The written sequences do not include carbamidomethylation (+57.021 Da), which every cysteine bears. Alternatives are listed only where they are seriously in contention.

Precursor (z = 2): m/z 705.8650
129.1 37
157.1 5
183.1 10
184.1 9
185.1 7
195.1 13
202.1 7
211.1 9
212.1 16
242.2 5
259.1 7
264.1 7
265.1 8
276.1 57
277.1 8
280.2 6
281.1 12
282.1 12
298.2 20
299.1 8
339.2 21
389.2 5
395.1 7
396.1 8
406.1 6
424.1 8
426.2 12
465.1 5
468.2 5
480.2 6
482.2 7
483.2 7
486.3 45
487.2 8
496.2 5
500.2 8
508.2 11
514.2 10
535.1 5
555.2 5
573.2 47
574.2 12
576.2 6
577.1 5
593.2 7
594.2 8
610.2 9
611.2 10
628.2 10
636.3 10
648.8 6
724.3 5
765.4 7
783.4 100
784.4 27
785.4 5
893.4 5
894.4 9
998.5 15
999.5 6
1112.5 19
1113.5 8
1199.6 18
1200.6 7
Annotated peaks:
  276.1 y2
  389.2 y3
  486.3 y4
  573.2 y5
  783.4 y7
  998.5 y9
  1112.5 y10
  1199.6 y11
  648.8 y12++
  212.1 b2
  299.1 b3
  500.2 b5
  628.2 b6
  259.1 y2-NH3
  468.2 y4-H2O
  555.2 y5-H2O
  765.4 y7-H2O
  893.4 y8-H2O
  894.4 y8-NH3
  195.1 b2-NH3
  281.1 b3-H2O
  395.1 b4-H2O
  396.1 b4-NH3
  482.2 b5-H2O
  610.2 b6-H2O
  611.2 b6-NH3
  487.2 y4 isotope
  574.2 y5 isotope
  784.4 y7 isotope
  999.5 y9 isotope
  1113.5 y10 isotope
  1200.6 y11 isotope
Proposed peptide: NPSNSQPISPIKE [very high, 99%]
Elemental formula: C60H99N17O22
Calculated monoisotopic mass: 1409.7151 Da
Organism: Trichodesmium erythraeum
Order not shown by the fragments: P7-I8, K12-E13

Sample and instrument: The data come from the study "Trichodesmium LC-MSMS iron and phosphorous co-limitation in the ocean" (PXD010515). The sample derives from Trichodesmium erythraeum IMS101. Experimental condition: strain: IMS101. The digest was prepared with trypsin. Measurements were performed with Orbitrap Fusion as the instrument. Fragment masses are of low resolution, good to about 0.5 m/z.